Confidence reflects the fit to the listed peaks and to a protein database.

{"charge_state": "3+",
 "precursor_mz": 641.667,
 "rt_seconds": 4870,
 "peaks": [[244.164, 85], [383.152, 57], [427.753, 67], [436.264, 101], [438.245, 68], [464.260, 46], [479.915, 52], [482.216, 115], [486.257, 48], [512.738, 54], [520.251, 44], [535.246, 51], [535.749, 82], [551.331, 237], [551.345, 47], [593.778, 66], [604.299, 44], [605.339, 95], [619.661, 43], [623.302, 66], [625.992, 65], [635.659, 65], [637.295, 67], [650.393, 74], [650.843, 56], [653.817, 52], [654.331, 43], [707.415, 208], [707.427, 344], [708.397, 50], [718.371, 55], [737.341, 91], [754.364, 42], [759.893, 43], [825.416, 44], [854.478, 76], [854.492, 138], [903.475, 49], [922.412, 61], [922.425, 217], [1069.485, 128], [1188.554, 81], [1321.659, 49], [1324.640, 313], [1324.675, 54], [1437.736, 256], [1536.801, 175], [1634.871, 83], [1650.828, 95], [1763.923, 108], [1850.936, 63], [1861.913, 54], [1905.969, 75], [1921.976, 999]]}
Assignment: none found

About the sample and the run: Protein cleavage by trypsin. Spectrometer: timsTOF HT.